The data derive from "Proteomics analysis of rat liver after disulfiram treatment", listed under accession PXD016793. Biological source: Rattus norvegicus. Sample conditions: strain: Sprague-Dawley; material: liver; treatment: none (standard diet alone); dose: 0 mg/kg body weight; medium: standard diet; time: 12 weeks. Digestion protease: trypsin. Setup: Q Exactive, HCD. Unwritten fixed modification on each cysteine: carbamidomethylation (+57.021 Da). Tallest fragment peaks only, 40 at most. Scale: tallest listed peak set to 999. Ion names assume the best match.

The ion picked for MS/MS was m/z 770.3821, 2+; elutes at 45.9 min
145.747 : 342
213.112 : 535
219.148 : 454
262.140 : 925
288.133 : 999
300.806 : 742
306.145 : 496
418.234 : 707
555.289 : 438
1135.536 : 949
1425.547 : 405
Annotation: 262.140 -> y2, 418.234 -> y4, 555.289 -> y5, 306.145 -> b3, 288.133 -> b3-H2O
Best match: ASFVNEHTVHGVDK
Match confidence: 0.90
Calculated monoisotopic mass: 1538.7478 Da
Error: +1.2 ppm
Explained intensity: 51%
Cleavages seen: 4 of 13
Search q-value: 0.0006
Protein: Thioredoxin reductase 2, mitochondrial (Txnrd2, Q9Z0J5)
Location: 161-174
Species: Rattus norvegicus